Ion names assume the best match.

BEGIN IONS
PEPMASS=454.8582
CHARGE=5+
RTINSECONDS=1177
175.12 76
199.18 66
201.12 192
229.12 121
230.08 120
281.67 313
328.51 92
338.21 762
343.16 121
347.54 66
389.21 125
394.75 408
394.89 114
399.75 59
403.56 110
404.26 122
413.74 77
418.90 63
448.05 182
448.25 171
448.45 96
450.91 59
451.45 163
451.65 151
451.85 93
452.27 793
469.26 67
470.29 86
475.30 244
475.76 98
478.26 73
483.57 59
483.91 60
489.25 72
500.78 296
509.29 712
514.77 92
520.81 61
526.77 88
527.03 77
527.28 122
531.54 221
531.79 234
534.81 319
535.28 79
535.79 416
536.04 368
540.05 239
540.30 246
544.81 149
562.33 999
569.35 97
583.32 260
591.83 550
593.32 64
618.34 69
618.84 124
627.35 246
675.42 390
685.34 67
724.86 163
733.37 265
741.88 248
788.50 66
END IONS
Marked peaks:
* 175.12 = y1
* 201.12 = int(LS)
* 229.12 = int(DL)
* 230.08 = int(ND)
* 281.67 = y5 2+
* 338.21 = y6 2+
* 343.16 = int(NDL)
* 394.75 = y7 2+
* 394.89 = b10 3+
* 404.26 = y3
* 413.74 = b7 2+
* 451.45 = precursor-NH3 5+
* 451.65 = precursor-NH3 5+ iso1
* 451.85 = precursor-NH3 5+ iso2
* 452.27 = y8 2+
* 470.29 = b8 2+
* 475.30 = y4
* 500.78 = y9-NH3 2+
* 509.29 = y9 2+
* 534.81 = b9 2+
* 544.81 = y10 2+
* 562.33 = y5
* 569.35 = b5
* 583.32 = b10-NH3 2+
* 591.83 = b10 2+
* 593.32 = y11-NH3 2+
* 618.34 = b11-H2O 2+
* 618.84 = b11-NH3 2+
* 627.35 = b11 2+
* 675.42 = y6
* 733.37 = b13-NH3 2+
* 741.88 = b13 2+
* 788.50 = y7
Potential peptides:
  IGRLEKELENANDLLSATKR: 0.99
Monoisotopic mass: 2269.2390 Da
Precursor mass error: +6.9 ppm
Bonds covered: 13 of 19
Protein: Nucleoprotein TPR (TPR, P12270)
Position in protein: 346-365
Species: Homo sapiens
Stretches of unproven order: I1-E5, K6-E7, T18-K19

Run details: Sample: Homo sapiens. Experimental condition: clinical group: histologically normal; time: fetal; material: ovary; extract: basic reversed-phase peptide fractionation; method: basic reversed-phase fractionation, LTQ Orbitrap Velos; fraction: 20. Protease used: trypsin. The fragmentation method was HCD.